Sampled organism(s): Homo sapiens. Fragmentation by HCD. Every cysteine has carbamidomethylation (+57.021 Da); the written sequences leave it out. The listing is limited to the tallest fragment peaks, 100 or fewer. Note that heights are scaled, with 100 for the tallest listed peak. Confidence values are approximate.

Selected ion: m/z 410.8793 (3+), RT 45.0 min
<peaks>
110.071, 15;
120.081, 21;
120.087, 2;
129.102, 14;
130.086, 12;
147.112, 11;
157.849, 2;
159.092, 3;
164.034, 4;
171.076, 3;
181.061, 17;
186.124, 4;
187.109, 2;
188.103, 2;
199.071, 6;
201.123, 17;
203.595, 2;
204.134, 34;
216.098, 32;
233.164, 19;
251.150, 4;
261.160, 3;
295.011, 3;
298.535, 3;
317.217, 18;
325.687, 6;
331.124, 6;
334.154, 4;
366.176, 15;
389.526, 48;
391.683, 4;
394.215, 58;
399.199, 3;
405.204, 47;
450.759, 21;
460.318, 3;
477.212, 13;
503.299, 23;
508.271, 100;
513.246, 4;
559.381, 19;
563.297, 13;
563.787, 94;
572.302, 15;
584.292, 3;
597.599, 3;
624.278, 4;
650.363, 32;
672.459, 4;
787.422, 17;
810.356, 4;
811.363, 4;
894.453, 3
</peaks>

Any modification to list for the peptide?
No.

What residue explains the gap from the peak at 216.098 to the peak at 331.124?
With a residue mass of 115.027, aspartate (D) matches the gap of 115.026.

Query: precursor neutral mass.
1229.616 Da [(m/z − 1.00728) × 3].

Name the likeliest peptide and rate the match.
SQDIHFWIGK (confidence 99%)

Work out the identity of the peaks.
imm(H) = 110.071, imm(F) = 120.081, y1-H2O = 129.102, y1-NH3 = 130.086, y1 = 147.112, imm(W) = 159.092, y2-H2O = 186.124, y2-NH3 = 187.109, a2 = 188.103, b2-NH3 = 199.071, y2 = 204.134, b2 = 216.098, int IH = 251.150, y3 = 317.217, y5²⁺ = 325.687, b3 = 331.124, int FW = 334.154, int DIH = 366.176, y6²⁺ = 394.215, parent-NH3³⁺ = 405.204, y7²⁺ = 450.759, y4 = 503.299, y8²⁺ = 508.271, int DIHF = 513.246, y9-H2O²⁺ = 563.297, y9-NH3²⁺ = 563.787, y9²⁺ = 572.302, y5 = 650.363, y6 = 787.422

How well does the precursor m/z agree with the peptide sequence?
The calculated m/z equals 410.8804; accordingly, the error equals -2.6 ppm.

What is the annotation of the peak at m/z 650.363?
The peak at m/z 650.363 is y5: the last 5 residues (FWIGK), charge 1+.